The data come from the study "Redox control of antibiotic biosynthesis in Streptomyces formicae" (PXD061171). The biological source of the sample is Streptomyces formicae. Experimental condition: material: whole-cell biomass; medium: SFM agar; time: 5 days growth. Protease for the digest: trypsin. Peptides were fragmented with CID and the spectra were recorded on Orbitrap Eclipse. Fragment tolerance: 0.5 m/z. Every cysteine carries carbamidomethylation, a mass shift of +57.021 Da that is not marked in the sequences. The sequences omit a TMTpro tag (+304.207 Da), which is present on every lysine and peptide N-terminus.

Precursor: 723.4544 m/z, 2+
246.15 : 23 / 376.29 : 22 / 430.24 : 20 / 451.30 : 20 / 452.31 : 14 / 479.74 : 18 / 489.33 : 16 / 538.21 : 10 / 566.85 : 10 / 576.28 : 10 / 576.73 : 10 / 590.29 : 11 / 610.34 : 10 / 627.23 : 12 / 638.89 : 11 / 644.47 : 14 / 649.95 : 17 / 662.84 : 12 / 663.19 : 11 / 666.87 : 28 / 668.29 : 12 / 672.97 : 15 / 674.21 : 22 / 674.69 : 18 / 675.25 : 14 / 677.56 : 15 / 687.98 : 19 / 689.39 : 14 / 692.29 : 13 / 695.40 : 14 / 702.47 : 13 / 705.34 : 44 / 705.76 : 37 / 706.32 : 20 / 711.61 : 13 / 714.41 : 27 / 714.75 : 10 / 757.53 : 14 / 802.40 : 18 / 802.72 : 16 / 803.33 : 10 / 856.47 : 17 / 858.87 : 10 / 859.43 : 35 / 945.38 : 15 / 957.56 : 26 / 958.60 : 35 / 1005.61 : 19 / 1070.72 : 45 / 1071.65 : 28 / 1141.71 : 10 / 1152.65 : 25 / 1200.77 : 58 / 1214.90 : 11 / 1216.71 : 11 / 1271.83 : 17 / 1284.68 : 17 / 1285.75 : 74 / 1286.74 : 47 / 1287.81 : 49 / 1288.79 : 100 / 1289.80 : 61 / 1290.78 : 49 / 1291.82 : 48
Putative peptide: ALTVLGVLEAR (99%)
Modified residues: only the fixed ones; Organism: Streptomyces formicae; Observed mass: 1444.894 Da; Order not shown by the fragments: L8-E9
Peak identities: 246.15: y(2); 376.29: b(1); 489.33: b(2); 590.29: b(3); 644.47: y(6); 689.39: b(4); 714.41: prec-H2O^2; 757.53: y(7); 802.40: b(5); 856.47: y(8); 859.43: b(6); 957.56: y(9); 958.60: b(7); 1070.72: y(10); 1200.77: b(9); 1271.83: b(10)